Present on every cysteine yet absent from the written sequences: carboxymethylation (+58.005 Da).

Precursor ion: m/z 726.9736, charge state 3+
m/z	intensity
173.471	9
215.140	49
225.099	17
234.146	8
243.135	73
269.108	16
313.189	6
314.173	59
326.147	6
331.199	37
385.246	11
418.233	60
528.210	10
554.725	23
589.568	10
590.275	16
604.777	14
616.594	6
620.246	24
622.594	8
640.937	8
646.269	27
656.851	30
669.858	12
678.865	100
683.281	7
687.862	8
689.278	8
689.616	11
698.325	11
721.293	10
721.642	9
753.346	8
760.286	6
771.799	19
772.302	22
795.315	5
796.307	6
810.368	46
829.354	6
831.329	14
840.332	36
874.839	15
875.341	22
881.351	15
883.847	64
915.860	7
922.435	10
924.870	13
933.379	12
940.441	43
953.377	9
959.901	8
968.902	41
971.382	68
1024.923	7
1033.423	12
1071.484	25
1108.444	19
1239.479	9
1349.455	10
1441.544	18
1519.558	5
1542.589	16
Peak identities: b2 = 243.14; y9 = 971.38; y16(2+) = 883.85; y4 = 418.23; b3 = 314.17; a2 = 215.14; y8 = 810.37; b9 = 940.44; y18(2+) = 968.90; y3 = 331.20; y15(2+) = 840.33; y18(3+) = 646.27; b10 = 1071.48; y11(2+) = 620.25; y10(2+) = 554.73; y16-17(2+) = 875.34; y14(2+)+i = 772.30; y14(2+) = 771.80; y10 = 1108.44; y13 = 1441.54; SH internal = 225.10; y6 = 590.28; MH internal = 269.11; y14 = 1542.59; b16(2+) = 881.35; y16-18(2+) = 874.84; b11(2+) = 604.78; y15-18(2+) = 831.33; b17(2+) = 924.87; y19(2+) = 1033.42; y17(2+) = 933.38; y19(3+)+i = 689.62; b9-18 = 922.44; y11 = 1239.48; y9-18 = 953.38; y18-18(2+) = 959.90; y7 = 753.35; y2 = 234.15; y19(3+) = 689.28; b17-18(2+) = 915.86; y3-18 = 313.19; SHT internal = 326.15
ID: LEAVSHTSDMHCGYGDSPSK - secure, 99%
Mods: only the fixed ones
Molecular formula: C89H135N25O35S2
Share of listed intensity explained: 78%
Bonds covered: 16 of 19
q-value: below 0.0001
Source protein: Adenylyl cyclase-associated protein 1 (Cap1, P40124)
Location: 18-37
Organism: Mus musculus
Neutral mass: 2177.899 Da
Residues whose order the peaks leave open: S8-D9, G15-D16, S19-K20

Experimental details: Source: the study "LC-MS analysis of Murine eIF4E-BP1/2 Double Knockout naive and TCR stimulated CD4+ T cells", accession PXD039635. The specimen is from Mus musculus. The sample: material: CD4+ T cells. The sample was digested using trypsin. Recorded on Orbitrap Fusion.